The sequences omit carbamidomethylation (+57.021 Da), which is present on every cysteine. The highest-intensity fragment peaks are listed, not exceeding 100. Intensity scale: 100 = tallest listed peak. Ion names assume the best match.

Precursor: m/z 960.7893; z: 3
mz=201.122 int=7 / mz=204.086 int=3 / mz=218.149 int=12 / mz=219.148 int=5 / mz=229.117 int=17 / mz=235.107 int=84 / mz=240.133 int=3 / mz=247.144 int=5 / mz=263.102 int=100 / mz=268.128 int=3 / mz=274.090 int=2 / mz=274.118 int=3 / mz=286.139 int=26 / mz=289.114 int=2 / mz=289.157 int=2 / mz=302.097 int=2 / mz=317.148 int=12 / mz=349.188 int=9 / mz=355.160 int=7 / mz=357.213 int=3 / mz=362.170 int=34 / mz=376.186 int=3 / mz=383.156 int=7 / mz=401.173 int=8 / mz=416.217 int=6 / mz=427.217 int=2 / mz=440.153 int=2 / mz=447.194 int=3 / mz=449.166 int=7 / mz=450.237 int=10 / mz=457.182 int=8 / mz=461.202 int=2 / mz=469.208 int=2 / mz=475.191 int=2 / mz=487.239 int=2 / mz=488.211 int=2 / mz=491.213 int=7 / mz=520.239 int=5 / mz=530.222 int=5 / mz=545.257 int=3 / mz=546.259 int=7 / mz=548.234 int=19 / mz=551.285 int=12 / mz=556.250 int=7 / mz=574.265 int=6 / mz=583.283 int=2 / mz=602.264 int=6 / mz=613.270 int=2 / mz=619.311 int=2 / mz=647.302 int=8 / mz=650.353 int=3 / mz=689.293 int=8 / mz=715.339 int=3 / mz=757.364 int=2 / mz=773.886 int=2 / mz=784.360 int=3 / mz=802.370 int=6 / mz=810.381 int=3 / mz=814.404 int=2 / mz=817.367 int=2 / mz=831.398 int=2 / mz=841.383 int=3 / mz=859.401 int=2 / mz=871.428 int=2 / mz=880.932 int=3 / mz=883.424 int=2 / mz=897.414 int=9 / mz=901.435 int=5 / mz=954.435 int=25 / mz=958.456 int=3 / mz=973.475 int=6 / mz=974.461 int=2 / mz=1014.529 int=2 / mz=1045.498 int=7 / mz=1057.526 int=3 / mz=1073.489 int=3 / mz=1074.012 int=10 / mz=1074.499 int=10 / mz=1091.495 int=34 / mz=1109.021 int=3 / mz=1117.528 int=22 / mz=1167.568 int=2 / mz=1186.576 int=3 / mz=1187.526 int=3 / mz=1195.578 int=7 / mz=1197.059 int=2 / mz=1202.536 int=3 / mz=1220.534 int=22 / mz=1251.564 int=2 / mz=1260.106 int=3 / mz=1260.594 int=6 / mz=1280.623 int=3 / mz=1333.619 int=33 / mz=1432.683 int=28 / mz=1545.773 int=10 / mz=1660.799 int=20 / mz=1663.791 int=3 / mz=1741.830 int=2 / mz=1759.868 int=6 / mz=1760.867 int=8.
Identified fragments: 218.149 is y2, 349.188 is y3, 450.237 is y4, 551.285 is y5, 650.353 is y6, 810.381 is y7, 897.414 is y8, 954.435 is y9, 1091.495 is y10, 1333.619 is y12, 1432.683 is y13, 1545.773 is y14, 1759.868 is y16, 973.475 is y17^2+, 1045.498 is y19^2+, 1074.012 is y20^2+, 1117.528 is y21^2+, 1195.578 is y23^2+, 1260.106 is y24^2+, 263.102 is b2, 362.170 is b3, 491.213 is b4, 548.234 is b5, 647.302 is b6, 201.122 is y2-17, 469.208 is y9-17^2+, 1073.489 is y10-18, 602.264 is y11-17^2+, 871.428 is y16-18^2+, 1109.021 is y21-17^2+, 1186.576 is y23-18^2+, 530.222 is b5-18, 1202.536 is b12-18, 235.107 is a2, 520.239 is a5, 619.311 is a6, 219.148 is int(FV-28), 229.117 is int(VE), 247.144 is int(FV), 268.128 is int(VEG-18), 274.118 is int(SW), 286.139 is int(VEG), 289.114 is int(SGGS), 376.186 is int(FVE), 488.211 is int(SWVD), 1760.867 is y16 13C
Best match: DFVEGVSGGSWVDIVLEHGSCVTTMAK (confident)
Theoretical neutral mass: 2879.3470 Da
Error: -0.3 ppm
Intensity explained: 72%
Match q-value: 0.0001
Precursor neutral mass: 2879.346 Da
Stretches of unproven order: D1-F2, G9-S10, V12-D13, L16-E17, A26-K27

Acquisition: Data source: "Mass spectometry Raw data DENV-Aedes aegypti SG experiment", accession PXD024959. Organisms in this study: Aedes aegypti and Dengue virus. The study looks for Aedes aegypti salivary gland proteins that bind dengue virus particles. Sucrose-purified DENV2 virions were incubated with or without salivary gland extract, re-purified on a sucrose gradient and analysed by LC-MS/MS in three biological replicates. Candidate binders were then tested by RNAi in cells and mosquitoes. Proteins were proteolysed with trypsin.